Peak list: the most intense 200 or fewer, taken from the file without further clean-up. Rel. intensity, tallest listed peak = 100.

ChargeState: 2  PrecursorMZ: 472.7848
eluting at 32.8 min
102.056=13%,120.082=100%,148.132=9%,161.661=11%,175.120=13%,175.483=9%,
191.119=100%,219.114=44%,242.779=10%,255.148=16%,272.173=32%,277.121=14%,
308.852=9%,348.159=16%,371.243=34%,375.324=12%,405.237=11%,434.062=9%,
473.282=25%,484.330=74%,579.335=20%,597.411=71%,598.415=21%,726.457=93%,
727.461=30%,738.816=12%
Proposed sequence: AFELLVPR
ID confidence: 99%
Chemical formula: C45H73N11O11 | Monoisotopic mass: 943.5491 Da | Matched intensity: 83% | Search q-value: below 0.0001 | Protein: Carbonic anhydrase (C3Y92_02360, A0A4P6HIE0) | Position in protein: 205-212
Peak identities: [(175.120, "y1"), (272.173, "y2"), (371.243, "y3"), (484.330, "y4"), (597.411, "y5"), (726.457, "y6"), (219.114, "b2"), (348.159, "b3"), (255.148, "y2-NH3"), (191.119, "a2"), (277.121, "int(FE)"), (102.056, "immonium E"), (120.082, "immonium F"), (598.415, "y5 13C"), (727.461, "y6 13C")]

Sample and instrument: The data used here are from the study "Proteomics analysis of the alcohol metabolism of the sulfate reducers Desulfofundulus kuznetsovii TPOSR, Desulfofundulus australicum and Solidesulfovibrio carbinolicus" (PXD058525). Experimental condition: material: cells; genotype: wild type; treatment: electron donor: methanol; dose: 20 mM; medium: sulfate basal medium with cobalt and vitamin B12; time: mid-exponential phase. Protein digestion was performed with trypsin. Run on Orbitrap Exploris 480, fragmented with HCD.